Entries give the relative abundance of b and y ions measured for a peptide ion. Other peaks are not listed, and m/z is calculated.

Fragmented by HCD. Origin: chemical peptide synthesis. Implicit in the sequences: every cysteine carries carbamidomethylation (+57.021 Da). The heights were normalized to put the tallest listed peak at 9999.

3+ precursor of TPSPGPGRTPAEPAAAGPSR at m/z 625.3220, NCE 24
(175.119;679) <y1>, (199.108;3986) <b2>, (286.140;3247) <b3>, (359.204;360) <y3>, (363.698;4035) <y8 2+>,
(416.225;1245) <y4>, (487.262;1175) <y5>, (510.267;461) <b11 2+>, (512.265;478) <y11 2+>, (558.299;1093) <y6>,
(574.788;2932) <b12 2+>, (629.337;850) <y7>, (717.876;1565) <y15 2+>, (726.389;3579) <y8>, (746.387;2029) <y16 2+>,
(794.913;9999) <y17 2+>, (838.429;4482) <y18 2+>, (1148.569;1014) <b12>

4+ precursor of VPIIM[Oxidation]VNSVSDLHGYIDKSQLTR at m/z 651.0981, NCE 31
(175.119;1670) <y1>, (197.128;5375) <b2>, (276.167;752) <y2>, (302.674;627) <y5 2+>, (310.213;3029) <b3>,
(366.722;1204) <y6 2+>, (389.251;2341) <y3>, (423.297;1106) <b4>, (439.902;3684) <y11 3+>, (477.597;3838) <y12 3+>,
(480.777;952) <y8 2+>, (515.939;454) <y13 3+>, (517.309;1976) <y4>, (544.950;1243) <y14 3+>, (562.309;407) <y9 2+>,
(570.332;2524) <b5>, (577.972;514) <y15 3+>, (590.820;4885) <y10 2+>, (604.341;3940) <y5>, (606.983;876) <y16 3+>,
(644.997;1359) <y17 3+>, (659.349;5864) <y11 2+>, (669.400;581) <b6>, (678.020;597) <y18 3+>, (711.376;493) <b13 2+>,
(715.891;2480) <y12 2+>, (727.032;1850) <y19 3+>, (732.436;1124) <y6>, (738.381;470) <b20 3+>, (764.727;1720) <y20 3+>,
(773.405;2071) <y13 2+>, (783.443;1075) <b7>, (816.921;9999) <y14 2+>, (834.772;1228) <y22 3+>, (847.463;1795) <y7>,
(866.455;1811) <y15 2+>, (870.475;1632) <b8>, (909.971;2296) <y16 2+>, (966.992;3166) <y17 2+>, (1016.527;2773) <y18 2+>,
(1090.044;880) <y19 2+>, (1180.632;698) <y10>

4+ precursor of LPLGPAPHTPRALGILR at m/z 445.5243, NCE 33
(175.119;1911) <y1>, (211.144;2790) <b2>, (378.568;632) <y10 3+>, (410.919;3562) <y11 3+>, (448.295;2420) <y8 2+>,
(466.949;1854) <y13 3+>, (485.956;5312) <y14 3+>, (498.819;2915) <y9 2+>, (523.651;867) <y15 3+>, (567.349;2199) <y10 2+>,
(615.875;9999) <y11 2+>, (642.430;673) <y6>, (651.394;3056) <y12 2+>, (699.920;2627) <y13 2+>, (728.431;8793) <y14 2+>,
(784.973;1661) <y15 2+>

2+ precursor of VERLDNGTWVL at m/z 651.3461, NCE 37
(132.102;1238) <y1>, (229.118;613) <b2>, (231.170;2583) <y2>, (385.219;879) <b3>, (392.701;166) <b7 2+>,
(498.303;283) <b4>, (613.330;3484) <b5>, (727.373;1040) <b6>, (784.395;1865) <b7>, (885.442;9999) <b8>,
(1071.522;7104) <b9>, (1073.574;164) <y9>, (1170.590;672) <b10>

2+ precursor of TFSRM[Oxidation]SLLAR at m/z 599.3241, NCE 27
(175.119;9999) <y1>, (249.123;1915) <b2>, (359.240;1155) <y3>, (475.266;897) <y8 2+>, (492.257;830) <b4>,
(559.356;1203) <y5>, (706.392;1363) <y6>, (839.408;738) <b7>, (952.492;1628) <b8>, (1023.529;4777) <b9>

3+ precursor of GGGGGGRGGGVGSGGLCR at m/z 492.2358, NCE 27
(115.050;2027) <b2>, (172.072;1263) <b3>, (175.119;662) <y1>, (224.620;421) <y3 2+>, (229.093;776) <b4>,
(253.131;424) <y4 2+>, (278.633;130) <b8 2+>, (281.642;1471) <y5 2+>, (286.115;297) <b5>, (307.144;221) <b9 2+>,
(325.158;2274) <y6 2+>, (335.150;1626) <y2>, (335.654;429) <b10 2+>, (353.669;1457) <y7 2+>, (385.189;997) <b11 2+>,
(403.203;238) <y8 2+>, (413.699;675) <b12 2+>, (457.215;745) <b13 2+>, (485.726;157) <b14 2+>, (499.237;586) <b7>,
(505.255;3637) <y4>, (514.237;76) <b15 2+>, (556.259;698) <b8>, (562.277;9252) <y5>, (566.786;239) <y12 2+>,
(595.296;1492) <y13 2+>, (613.280;733) <b9>, (623.807;5541) <y14 2+>, (649.309;3615) <y6>, (652.318;6181) <y15 2+>,
(670.302;3037) <b10>, (680.829;9999) <y16 2+>, (706.330;9472) <y7>, (709.339;140) <y17 2+>, (769.370;4355) <b11>,
(805.398;130) <y8>, (826.391;1666) <b12>, (862.420;103) <y9>, (913.423;412) <b13>, (919.441;61) <y10>,
(970.445;101) <b14>, (976.463;121) <y11>, (1027.466;109) <b15>

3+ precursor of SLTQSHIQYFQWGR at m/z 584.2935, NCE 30
(175.119;3850) <y1>, (201.123;5546) <b2>, (232.140;869) <y2>, (418.220;931) <y3>, (546.278;2424) <y4>,
(617.809;2008) <y9 2+>, (661.325;2215) <y10 2+>, (693.347;1992) <y5>, (725.355;1968) <y11 2+>, (775.879;9999) <y12 2+>,
(856.410;2376) <y6>, (984.469;2420) <y7>, (1097.553;1200) <y8>

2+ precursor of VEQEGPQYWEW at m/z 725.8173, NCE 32
(205.097;9999) <y1>, (229.118;2121) <b2>, (334.140;951) <y2>, (357.177;1242) <b3>, (486.219;916) <b4>,
(543.241;651) <b5>, (768.352;1229) <b7>, (931.416;1758) <b8>

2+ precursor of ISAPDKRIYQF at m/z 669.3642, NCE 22
(166.086;1036) <y1>, (201.123;812) <b2>, (272.160;958) <b3>, (294.145;1356) <y2>, (457.208;699) <y3>,
(484.240;1798) <b5>, (522.795;469) <b9 2+>, (533.788;9999) <y8 2+>, (569.306;9667) <y9 2+>, (586.825;6039) <b10 2+>,
(612.822;6869) <y10 2+>, (854.488;3147) <y6>, (881.520;840) <b8>, (1044.584;1583) <b9>, (1066.568;6430) <y8>,
(1137.605;1201) <y9>

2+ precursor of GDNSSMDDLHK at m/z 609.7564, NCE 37
(173.056;3762) <b2>, (284.172;9999) <y2>, (397.256;4277) <y3>, (512.283;3147) <y4>, (627.310;5410) <y5>,
(758.350;6542) <y6>, (845.382;5854) <y7>, (932.414;5571) <y8>

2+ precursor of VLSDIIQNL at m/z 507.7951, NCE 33
(132.102;9999) <y1>, (213.160;3750) <b2>, (246.145;1581) <y2>, (415.219;3630) <b4>, (528.303;4260) <b5>,
(641.387;1579) <b6>

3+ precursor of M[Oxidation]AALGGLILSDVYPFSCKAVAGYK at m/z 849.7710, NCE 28
(147.113;390) <y1>, (219.080;9999) <b2>, (290.117;9189) <b3>, (367.198;727) <y3>, (403.201;2214) <b4>,
(438.235;1025) <y4>, (460.222;768) <b5>, (517.244;738) <b6>, (537.303;329) <y5>, (608.340;516) <y6>,
(614.313;2680) <y11 2+>, (630.328;1388) <b7>, (695.845;1263) <y12 2+>, (743.412;1069) <b8>, (745.379;422) <y13 2+>,
(802.893;543) <y14 2+>, (846.409;2250) <y15 2+>, (856.496;392) <b9>, (896.466;290) <y8>, (902.951;3047) <y16 2+>,
(959.493;2553) <y17 2+>, (983.498;381) <y9>, (1016.035;904) <y18 2+>, (1044.545;2153) <y19 2+>, (1058.555;602) <b11>,
(1073.056;8178) <y20 2+>, (1129.598;4909) <y21 2+>, (1130.566;3574) <y10>, (1157.623;377) <b12>, (1165.117;2507) <y22 2+>,
(1200.635;281) <y23 2+>, (1227.619;5722) <y11>, (1390.682;2198) <y12>, (1604.778;443) <y14>, (1691.810;617) <y15>,
(1804.894;440) <y16>

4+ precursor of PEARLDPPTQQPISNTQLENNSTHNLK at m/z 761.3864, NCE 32
(147.113;768) <y1>, (227.103;897) <b2>, (260.197;404) <y2>, (298.140;387) <b3>, (341.680;1725) <b6 2+>,
(374.240;949) <y3>, (390.206;1603) <b7 2+>, (438.732;879) <b8 2+>, (454.241;479) <b4>, (489.256;1921) <b9 2+>,
(511.299;865) <y4>, (553.285;1692) <b10 2+>, (585.299;690) <y10 2+>, (603.974;794) <y16 3+>, (612.346;319) <y5>,
(617.315;1937) <b11 2+>, (665.841;376) <b12 2+>, (682.352;9999) <b6>, (699.852;726) <y12 2+>, (755.380;952) <y20 3+>,
(756.874;410) <y13 2+>, (779.405;1774) <b7>, (800.390;2385) <y14 2+>, (813.421;836) <y7>, (856.932;667) <y15 2+>,
(905.458;5864) <y16 2+>, (927.464;1483) <y8>, (928.450;735) <b25 3+>, (977.505;1640) <b9>, (1056.507;1406) <y9>,
(1105.564;949) <b10>, (1169.591;1305) <y10>, (1233.622;1223) <b11>, (1398.697;386) <y12>, (1599.772;465) <y14>